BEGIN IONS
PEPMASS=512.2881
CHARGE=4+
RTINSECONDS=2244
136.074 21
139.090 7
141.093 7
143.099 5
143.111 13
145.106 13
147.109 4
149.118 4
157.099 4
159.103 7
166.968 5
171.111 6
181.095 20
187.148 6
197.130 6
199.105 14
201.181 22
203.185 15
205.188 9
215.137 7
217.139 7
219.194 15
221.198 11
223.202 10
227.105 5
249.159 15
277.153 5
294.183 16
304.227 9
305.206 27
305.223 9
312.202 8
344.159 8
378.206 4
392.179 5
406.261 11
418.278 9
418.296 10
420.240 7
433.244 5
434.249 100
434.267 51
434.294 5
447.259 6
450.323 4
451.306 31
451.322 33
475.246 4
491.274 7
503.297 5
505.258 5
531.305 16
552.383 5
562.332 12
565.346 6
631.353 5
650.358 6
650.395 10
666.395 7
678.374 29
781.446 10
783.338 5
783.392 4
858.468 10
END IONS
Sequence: [+304.2054]-EPFPTIYIDSQK[+304.2054] - probable, 90%
Modified residues: an iTRAQ 8-plex tag on the N-terminus and an iTRAQ 8-plex tag on K12; Formula: C81[13C]14H148N20[15N]2O27; Monoisotopic mass: 2045.1295 Da; Protein match: Asparagine--tRNA ligase, cytoplasmic (NARS1, A0ABI7YM19); Residues: 77-88; Order not fixed by the main ion series: P4-I8, D9-Q11
Peaks accounted for:
b1: 434.25
y1: 451.32
b3: 678.37
Imm-Y: 136.07
b2: 531.31
a1: 406.26
b5-H2O: 858.47
y4: 781.45
internal YID: 392.18
y1-NH3: 434.29

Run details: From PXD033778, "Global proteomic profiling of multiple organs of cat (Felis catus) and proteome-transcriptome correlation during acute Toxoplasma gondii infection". Species: Felis catus. Sample details: time: 7 days post-infection. Proteolysis was carried out with trypsin. The instrument in this experiment was TripleTOF 5600.